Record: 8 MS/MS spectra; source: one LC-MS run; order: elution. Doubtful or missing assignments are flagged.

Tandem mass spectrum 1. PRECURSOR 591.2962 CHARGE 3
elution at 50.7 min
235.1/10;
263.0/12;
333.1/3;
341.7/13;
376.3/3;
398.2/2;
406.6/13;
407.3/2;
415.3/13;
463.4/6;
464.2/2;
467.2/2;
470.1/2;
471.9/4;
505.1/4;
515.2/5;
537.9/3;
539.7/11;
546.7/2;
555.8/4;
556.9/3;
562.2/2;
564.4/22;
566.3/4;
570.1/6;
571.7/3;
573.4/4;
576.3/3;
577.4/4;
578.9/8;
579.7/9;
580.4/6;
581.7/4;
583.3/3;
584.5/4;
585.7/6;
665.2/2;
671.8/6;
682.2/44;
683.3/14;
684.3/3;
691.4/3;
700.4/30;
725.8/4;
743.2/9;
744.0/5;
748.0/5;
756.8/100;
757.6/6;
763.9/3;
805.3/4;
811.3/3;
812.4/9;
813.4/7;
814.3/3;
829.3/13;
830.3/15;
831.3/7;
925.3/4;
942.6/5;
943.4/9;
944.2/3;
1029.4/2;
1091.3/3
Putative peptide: [Carbamidomethyl]-HQGSLYSLFPDHSVK
ID confidence: 0.70
Annotated peaks: 333.1 (y3), 341.7 (y6++), 415.3 (y7++), 467.2 (b4), 470.1 (y4), 515.2 (y9++), 562.2 (b5-H2O), 665.2 (y6-NH3), 682.2 (y6), 683.3 (y6 isotope), 743.2 (b6), 763.9 (b13++), 812.4 (b7-H2O or y7-NH3), 829.3 (y7), 830.3 (b7), 831.3 (b7 isotope), 942.6 (y8), 943.4 (b8), 944.2 (b8 isotope), 1029.4 (y9)

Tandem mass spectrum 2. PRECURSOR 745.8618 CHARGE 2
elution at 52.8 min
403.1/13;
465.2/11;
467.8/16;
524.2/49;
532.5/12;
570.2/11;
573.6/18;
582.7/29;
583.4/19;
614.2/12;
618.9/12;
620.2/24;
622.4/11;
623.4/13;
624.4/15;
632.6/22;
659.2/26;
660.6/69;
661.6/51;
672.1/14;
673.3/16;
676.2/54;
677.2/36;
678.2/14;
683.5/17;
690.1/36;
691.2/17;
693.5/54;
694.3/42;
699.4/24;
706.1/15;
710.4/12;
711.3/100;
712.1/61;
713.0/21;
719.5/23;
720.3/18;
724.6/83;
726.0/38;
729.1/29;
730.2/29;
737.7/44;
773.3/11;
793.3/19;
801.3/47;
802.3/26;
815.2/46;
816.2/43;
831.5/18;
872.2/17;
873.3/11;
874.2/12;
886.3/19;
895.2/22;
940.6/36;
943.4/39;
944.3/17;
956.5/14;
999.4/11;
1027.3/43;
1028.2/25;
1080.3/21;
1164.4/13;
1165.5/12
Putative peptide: none found

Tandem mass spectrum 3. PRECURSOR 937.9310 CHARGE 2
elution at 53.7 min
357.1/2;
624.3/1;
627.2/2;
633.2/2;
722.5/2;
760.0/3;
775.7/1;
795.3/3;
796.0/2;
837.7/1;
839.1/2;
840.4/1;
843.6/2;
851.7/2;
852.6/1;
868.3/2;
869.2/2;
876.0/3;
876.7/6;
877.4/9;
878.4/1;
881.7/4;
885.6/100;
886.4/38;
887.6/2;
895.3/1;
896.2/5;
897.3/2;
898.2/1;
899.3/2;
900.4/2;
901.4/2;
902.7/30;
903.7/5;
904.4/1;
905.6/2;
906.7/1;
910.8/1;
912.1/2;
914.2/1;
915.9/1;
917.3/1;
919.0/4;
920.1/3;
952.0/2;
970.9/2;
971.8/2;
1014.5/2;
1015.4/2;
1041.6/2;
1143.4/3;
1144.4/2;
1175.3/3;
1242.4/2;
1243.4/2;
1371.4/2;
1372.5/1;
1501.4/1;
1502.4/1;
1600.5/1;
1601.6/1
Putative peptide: [Carbamidomethyl]-DIAFEVEDC[Carbamidomethyl]DHIVQK
ID confidence: 0.35
Close rivals: D[Carbamidomethyl]IAFEVEDC[Carbamidomethyl]DHIVQK (prob. 0.05)
Same sequence; the site is what is uncertain.
Annotated peaks, taking the likeliest candidate: 633.2 (b5), 760.0 (y12++), 795.3 (y13++), 899.3 (y7), 1143.4 (y9), 1144.4 (y9 isotope)

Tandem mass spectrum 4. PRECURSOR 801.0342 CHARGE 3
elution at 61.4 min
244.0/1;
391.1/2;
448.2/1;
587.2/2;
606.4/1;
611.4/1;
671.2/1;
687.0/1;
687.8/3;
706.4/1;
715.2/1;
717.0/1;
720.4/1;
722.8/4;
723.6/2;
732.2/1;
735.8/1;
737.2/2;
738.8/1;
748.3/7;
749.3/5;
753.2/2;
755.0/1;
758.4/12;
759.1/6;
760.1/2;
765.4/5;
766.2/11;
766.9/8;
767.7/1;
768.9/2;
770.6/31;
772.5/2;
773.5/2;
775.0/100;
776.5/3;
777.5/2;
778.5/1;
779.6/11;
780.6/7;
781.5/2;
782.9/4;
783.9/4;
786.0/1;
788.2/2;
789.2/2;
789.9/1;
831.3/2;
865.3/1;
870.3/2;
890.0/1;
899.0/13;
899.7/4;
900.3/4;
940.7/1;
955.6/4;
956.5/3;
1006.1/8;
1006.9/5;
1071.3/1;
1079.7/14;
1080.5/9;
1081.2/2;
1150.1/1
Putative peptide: NEFTLGE[Carbamidomethyl]EC[Carbamidomethyl]ELETMTGEKVK
ID confidence: 0.20
Close rivals: NEFTLGEEC[Carbamidomethyl]E[Carbamidomethyl]LETMTGEKVK (prob. 0.05)
Same sequence; the site is what is uncertain.
Annotated peaks, taking the likeliest candidate: 391.1 (b3), 899.0 (y15++), 955.6 (y16++), 1006.1 (y17++), 1079.7 (y18++)

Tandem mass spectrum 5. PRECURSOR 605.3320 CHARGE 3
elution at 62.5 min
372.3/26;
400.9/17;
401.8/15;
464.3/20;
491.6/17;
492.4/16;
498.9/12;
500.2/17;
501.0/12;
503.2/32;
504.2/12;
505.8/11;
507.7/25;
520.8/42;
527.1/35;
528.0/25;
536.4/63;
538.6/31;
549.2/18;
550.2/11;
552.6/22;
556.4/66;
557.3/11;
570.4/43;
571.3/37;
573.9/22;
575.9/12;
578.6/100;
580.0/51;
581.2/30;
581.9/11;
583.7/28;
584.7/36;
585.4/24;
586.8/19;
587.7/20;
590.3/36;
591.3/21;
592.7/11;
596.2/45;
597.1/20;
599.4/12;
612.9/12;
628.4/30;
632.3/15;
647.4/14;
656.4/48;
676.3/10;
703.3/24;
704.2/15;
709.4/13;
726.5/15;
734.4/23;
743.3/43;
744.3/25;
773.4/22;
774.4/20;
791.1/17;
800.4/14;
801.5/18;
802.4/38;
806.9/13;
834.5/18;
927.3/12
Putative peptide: [Carbamidomethyl]-VAGHDINYLALSGVLSK
ID confidence: 0.60
Close rivals: VAGH[Carbamidomethyl]DINYLALSGVLSK (prob. 0.05)
Same sequence; the site is what is uncertain.
Annotated peaks, taking the likeliest candidate: 464.3 (b8++), 503.2 (y5), 504.2 (y5 isotope), 520.8 (b9++), 556.4 (b10++), 590.3 (y6), 599.4 (parent-H2O+++), 612.9 (b11++), 656.4 (b12++), 703.3 (y7), 734.4 (b14++), 791.1 (b15++), 834.5 (b16++), 927.3 (b8)

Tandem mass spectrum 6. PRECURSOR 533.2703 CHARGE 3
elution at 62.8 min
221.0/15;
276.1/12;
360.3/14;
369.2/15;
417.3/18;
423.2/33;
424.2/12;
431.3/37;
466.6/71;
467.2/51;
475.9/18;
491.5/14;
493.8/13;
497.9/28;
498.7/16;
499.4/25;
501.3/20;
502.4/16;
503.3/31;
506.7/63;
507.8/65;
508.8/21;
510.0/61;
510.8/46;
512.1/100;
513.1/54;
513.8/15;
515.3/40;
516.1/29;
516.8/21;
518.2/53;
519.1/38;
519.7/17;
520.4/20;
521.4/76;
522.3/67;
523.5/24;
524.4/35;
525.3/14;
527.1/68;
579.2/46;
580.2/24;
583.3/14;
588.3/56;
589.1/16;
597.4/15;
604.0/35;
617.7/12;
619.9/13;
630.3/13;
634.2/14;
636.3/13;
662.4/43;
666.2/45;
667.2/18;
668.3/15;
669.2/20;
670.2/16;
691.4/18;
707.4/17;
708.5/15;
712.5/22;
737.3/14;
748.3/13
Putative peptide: [Carbamidomethyl]-ANATEFGLASGVFTR
ID confidence: 0.35
Close rivals: ANATE[Carbamidomethyl]FGLASGVFTR (prob. 0.10)
Same sequence; the site is what is uncertain.
Annotated peaks, taking the likeliest candidate: 276.1 (y2), 369.2 (y7++), 423.2 (y3), 424.2 (y3 isotope), 431.3 (b8++), 466.6 (b9++), 510.0 (b10++), 579.2 (y5), 580.2 (y5 isotope), 588.3 (b12++), 666.2 (y6), 667.2 (y6 isotope), 712.5 (b14++), 737.3 (y7), 748.3 (b7)

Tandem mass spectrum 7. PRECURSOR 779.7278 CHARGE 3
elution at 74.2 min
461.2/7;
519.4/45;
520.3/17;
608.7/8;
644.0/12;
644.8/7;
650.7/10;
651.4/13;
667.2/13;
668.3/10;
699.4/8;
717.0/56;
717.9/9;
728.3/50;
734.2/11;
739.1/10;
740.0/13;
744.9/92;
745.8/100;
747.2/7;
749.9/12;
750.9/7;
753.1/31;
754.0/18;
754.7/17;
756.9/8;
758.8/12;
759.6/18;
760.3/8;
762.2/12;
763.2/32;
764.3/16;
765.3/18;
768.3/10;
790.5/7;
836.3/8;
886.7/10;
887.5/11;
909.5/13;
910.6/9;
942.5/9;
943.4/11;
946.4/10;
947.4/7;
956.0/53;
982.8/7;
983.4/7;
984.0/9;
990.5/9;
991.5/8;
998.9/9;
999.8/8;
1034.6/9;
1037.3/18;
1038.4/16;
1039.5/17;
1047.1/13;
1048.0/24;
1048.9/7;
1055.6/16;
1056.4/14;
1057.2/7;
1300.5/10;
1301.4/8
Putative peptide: [Carbamidomethyl]-GLLLSC[Carbamidomethyl]IEDKNPC[Carbamidomethyl]IFFEPK
ID confidence: 0.60
Annotated peaks: 519.4 (y8++), 650.7 (b11++), 667.2 (y5), 699.4 (b12++), 762.2 (y12++ or y6-H2O), 836.3 (b14++), 909.5 (b15++), 942.5 (y15++), 943.4 (b8), 982.8 (b16++), 998.9 (y16++), 1037.3 (y8), 1055.6 (y17++), 1300.5 (b11), 1301.4 (b11 isotope)

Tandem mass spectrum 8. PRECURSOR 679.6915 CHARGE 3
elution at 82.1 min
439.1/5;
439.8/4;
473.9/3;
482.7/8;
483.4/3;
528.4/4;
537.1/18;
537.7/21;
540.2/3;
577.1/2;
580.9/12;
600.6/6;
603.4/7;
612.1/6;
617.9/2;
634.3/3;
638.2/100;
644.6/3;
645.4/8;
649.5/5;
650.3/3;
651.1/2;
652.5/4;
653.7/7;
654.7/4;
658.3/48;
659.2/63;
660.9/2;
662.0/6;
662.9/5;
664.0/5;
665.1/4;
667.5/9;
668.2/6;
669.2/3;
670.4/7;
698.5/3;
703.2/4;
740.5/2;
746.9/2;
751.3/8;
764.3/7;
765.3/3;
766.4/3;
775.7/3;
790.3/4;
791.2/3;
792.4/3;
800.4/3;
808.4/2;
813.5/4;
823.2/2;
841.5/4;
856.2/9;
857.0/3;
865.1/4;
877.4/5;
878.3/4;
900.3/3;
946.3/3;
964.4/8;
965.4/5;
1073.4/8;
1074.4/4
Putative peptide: [Carbamidomethyl]-FHVPLLLSPWSYTTYR
ID confidence: 0.65
Close rivals: FH[Carbamidomethyl]VPLLLSPWSYTTYR (prob. 0.05)
Same sequence; the site is what is uncertain.
Annotated peaks, taking the likeliest candidate: 482.7 (b8++), 537.7 (y8++), 540.2 (y4), 580.9 (y9++), 659.2 (b11-H2O++ or b11-NH3++), 667.5 (b11++), 703.2 (y5), 764.3 (b6), 765.3 (b6 isotope), 877.4 (b7), 878.3 (b7 isotope), 964.4 (b8), 965.4 (b8 isotope), 1073.4 (y8), 1074.4 (y8 isotope)

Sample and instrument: The sample: material: liver. Proteins were digested with trypsin. Fragmentation: CID. Fragment masses are of low resolution, good to about 0.5 m/z.